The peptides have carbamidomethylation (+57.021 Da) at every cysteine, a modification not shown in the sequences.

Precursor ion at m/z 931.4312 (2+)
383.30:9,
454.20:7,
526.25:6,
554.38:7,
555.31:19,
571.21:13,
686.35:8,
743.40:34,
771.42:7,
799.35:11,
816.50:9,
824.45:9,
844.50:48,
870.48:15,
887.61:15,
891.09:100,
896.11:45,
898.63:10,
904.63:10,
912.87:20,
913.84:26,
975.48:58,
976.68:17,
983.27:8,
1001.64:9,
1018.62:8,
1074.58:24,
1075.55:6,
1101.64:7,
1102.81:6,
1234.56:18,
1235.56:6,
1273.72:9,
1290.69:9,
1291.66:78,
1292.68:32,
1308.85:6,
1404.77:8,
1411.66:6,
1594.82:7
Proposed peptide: ITENIGCVMTGMTADSR[+6.0201]
Confidence in the match: 0.99
Next best: -
Modifications: a heavy SILAC label on R17
Monoisotopic mass: 1860.8475 Da
Error: +0.2 ppm
Share of listed intensity explained: 64%
Cleavages seen: 13 of 16
Source protein: Proteasome subunit alpha type-6 (PSMA6, P60900)
Taxon: Homo sapiens
Precursor neutral mass: 1860.848 Da
Order not fixed by the main ion series: I1-T2, E3-N4, S16-R17
Assignments:
383.30	y3
454.20	y4
554.38	b5-NH3
555.31	y5
571.21	b5
686.35	y6
743.40	y7
771.42	b7-NH3
824.45	y15 2+
844.50	y8
870.48	b8-NH3
887.61	b8
975.48	y9
976.68	y9 13C
1001.64	b9-NH3
1018.62	b9
1074.58	y10
1075.55	y10 13C
1101.64	b10-H2O
1102.81	b10-H2O 13C
1234.56	y11
1235.56	y11 13C
1290.69	b12-NH3
1291.66	y12
1292.68	y12 13C
1404.77	y13
1594.82	b15

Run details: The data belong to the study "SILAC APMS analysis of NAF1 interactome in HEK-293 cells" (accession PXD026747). Sample from Homo sapiens. Conditions of this sample: strain: Flp-In T-REx 293; material: cells; time: 3 h induction. The digest was prepared with trypsin. Data acquired on LTQ Orbitrap Elite. The fragment scans are low resolution (about ±0.5 m/z).